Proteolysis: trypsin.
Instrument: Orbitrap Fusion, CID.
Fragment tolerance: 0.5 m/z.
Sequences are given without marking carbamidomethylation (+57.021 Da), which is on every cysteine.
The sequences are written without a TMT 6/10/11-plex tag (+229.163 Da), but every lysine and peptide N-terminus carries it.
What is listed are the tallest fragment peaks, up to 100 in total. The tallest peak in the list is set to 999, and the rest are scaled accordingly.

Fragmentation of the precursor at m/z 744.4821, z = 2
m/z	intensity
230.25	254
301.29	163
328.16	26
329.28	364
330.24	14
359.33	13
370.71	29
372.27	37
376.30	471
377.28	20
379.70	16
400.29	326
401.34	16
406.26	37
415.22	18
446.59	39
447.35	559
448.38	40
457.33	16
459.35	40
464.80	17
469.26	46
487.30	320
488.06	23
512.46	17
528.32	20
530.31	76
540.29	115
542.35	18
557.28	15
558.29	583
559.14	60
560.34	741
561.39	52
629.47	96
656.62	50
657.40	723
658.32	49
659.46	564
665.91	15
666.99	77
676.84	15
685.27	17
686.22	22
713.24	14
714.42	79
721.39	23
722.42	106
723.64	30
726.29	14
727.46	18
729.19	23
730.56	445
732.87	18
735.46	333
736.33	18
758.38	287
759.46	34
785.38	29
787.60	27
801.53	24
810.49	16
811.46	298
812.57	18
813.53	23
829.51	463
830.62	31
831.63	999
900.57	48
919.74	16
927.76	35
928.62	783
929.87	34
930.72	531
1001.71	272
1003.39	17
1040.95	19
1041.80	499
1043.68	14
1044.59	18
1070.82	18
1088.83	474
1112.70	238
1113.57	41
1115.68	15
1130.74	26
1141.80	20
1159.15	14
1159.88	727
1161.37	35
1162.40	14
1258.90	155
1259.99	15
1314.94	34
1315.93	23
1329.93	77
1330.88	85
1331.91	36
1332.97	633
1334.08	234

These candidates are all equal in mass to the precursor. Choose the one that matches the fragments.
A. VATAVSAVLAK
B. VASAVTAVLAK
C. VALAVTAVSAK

Option B: VASAVTAVLAK.

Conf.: 99%
Peak annotations: 301.29 [a1], 329.28 [b1], 372.27 [a2], 376.30 [y1], 377.28 [y1 iso1], 400.29 [b2], 401.34 [b2 iso1], 447.35 [y2], 448.38 [y2 iso1], 459.35 [a3], 469.26 [b3-H2O], 487.30 [b3], 530.31 [a4], 540.29 [b4-H2O], 558.29 [b4], 559.14 [b4 iso1], 560.34 [y3], 561.39 [y3 iso1], 629.47 [a5], 657.40 [b5], 658.32 [b5 iso1], 659.46 [y4], 730.56 [y5], 735.46 [precursor-H2O^2], 758.38 [b6], 759.46 [b6 iso1], 801.53 [a7], 811.46 [b7-H2O], 812.57 [b7-H2O iso1], 813.53 [y6-H2O], 829.51 [b7], 830.62 [b7 iso1], 831.63 [y6], 900.57 [a8], 928.62 [b8], 930.72 [y7], 1001.71 [y8], 1041.80 [b9], 1088.83 [y9], 1112.70 [b10], 1113.57 [b10 iso1], 1141.80 [y10-H2O], 1159.88 [y10]